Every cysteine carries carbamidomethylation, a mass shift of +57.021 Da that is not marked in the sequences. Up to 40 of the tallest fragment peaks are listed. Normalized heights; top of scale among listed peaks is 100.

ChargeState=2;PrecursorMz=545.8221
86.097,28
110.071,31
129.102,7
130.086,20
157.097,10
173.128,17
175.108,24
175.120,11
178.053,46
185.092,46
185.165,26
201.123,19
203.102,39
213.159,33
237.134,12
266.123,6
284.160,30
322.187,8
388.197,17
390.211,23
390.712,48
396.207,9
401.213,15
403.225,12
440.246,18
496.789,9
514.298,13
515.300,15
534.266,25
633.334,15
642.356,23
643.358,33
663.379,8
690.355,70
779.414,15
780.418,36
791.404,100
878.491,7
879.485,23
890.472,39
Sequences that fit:
  VLVHQLPER	almost certain, 99%
Error: +0.2 ppm; Protein: Small ribosomal subunit protein uS4 (rpsD, A0A9R0NRC1); Residues: 175-183; Protein's organism: Amycolatopsis mediterranei; Observed mass: 1089.630 Da; Residues whose order the peaks leave open: V1-L2, P7-E8
Fragment ions:
175.120 → y1
401.213 → y3
514.298 → y4
642.356 → y5
779.414 → y6
390.211 → y6^2
878.491 → y7
213.159 → b2
185.165 → a2
86.097 → immonium L/I
110.071 → immonium H

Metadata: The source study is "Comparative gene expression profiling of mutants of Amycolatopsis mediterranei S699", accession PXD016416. Species of origin: Amycolatopsis mediterranei S699. Sample details: material: cells. The enzyme used for digestion was trypsin. The experiment used Q Exactive as its mass spectrometer.